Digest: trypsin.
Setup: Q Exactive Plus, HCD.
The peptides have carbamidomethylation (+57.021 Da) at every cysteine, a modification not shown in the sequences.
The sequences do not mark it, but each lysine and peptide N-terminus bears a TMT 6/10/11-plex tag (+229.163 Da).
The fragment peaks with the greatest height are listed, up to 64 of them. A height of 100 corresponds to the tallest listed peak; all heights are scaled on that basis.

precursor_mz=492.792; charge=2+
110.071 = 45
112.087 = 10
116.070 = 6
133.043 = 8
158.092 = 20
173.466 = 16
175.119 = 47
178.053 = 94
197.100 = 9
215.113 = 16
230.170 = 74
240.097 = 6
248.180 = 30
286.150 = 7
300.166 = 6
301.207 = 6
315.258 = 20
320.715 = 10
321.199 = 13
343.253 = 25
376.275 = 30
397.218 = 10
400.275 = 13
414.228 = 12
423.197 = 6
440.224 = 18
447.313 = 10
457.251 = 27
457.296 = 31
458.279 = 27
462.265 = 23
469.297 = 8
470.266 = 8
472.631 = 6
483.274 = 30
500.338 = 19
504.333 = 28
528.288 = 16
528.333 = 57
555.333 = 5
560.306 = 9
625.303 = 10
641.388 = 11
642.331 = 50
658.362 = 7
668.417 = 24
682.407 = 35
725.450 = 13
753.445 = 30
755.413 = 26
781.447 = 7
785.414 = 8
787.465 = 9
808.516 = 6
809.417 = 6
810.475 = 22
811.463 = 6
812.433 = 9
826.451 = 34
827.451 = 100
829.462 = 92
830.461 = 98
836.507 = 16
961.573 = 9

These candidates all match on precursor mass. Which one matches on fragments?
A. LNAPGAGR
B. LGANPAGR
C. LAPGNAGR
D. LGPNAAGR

A
How many b and y ions does each candidate match? 9 for A, 7 for B, 7 for C and 7 for D.

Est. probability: 0.99
Annotation: y_1 175.12; y_5 457.25; y_6 528.29; y_7 642.33; b_1 343.25; b_2 457.30; b_3 528.33; b_5 682.41; b_6 753.45; y_1-NH3 158.09; y_2-NH3 215.11; y_3-NH3 286.15; y_5-NH3 440.22; y_7-NH3 625.30; a_1 315.26; a_3 500.34; a_6 725.45; imm. R-NH3 112.09; whole tag 230.17